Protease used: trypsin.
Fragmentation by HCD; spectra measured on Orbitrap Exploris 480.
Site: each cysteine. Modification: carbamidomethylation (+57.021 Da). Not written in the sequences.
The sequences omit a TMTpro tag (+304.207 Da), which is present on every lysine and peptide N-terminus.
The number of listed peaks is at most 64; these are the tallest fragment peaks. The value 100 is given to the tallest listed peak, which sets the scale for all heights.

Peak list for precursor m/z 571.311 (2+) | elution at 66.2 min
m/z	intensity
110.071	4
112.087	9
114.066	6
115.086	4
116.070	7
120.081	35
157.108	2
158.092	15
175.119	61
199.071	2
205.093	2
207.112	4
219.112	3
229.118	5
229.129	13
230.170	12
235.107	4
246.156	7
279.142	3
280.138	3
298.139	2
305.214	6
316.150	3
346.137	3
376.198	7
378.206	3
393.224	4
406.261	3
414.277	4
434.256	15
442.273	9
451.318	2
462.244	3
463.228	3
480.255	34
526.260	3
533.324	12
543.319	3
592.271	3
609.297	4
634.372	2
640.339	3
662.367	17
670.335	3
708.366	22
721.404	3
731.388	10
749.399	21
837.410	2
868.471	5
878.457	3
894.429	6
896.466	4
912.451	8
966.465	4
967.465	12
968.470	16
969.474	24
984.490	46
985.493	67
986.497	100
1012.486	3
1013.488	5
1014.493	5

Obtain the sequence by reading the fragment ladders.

The 2+ precursor at m/z 571.311 corresponds to a neutral mass of 1140.607 Da.

Reading from the C-terminal end, the y series starts at water plus a proton (19.018):
y1 175.119: +156.101 = R
y2 246.156: +71.037 = A
y3 393.224: +147.068 = F
y4 480.255: +87.031 = S
y5 609.297: +129.042 = E
y6 708.366: +99.069 = V
Going from the last y ion to the whole peptide (MH+): 433.25 = E with the terminal +304.21

b-ion ladder, read starting at the N-terminus, from a single proton (1.007):
b1 434.256: +433.249 = E with the terminal +304.21
b2 533.324: +99.068 = V
b3 662.367: +129.043 = E
b4 749.399: +87.032 = S
b5 896.466: +147.067 = F
Remainder from the last b ion to MH+ minus water: 227.14 = a gap that may be A + R, or L/I + N, or Q + V (this step gives no order)

EVESFAR matches; calculated mass 1140.610 Da.

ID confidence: 99%
Fragment annotation:
immonium R-NH3 112.09
immonium F 120.08
y1-H2O 157.11
y1-NH3 158.09
y1 175.12
internal-SF-CO 207.11
internal-FA 219.11
internal-VE 229.12
y2-NH3 229.13
internal-SF 235.11
y2 246.16
internal-VES-H2O 298.14
whole tag 305.21
internal-VES 316.15
y3-NH3 376.20
y3 393.22
a1 406.26
b1 434.26
y4-H2O 462.24
y4-NH3 463.23
y4 480.26
b2 533.32
y5-NH3 592.27
y5 609.30
a3 634.37
b3 662.37
y6 708.37
a4 721.40
b4-H2O 731.39
b4 749.40
a5 868.47
b5-H2O 878.46
b5 896.47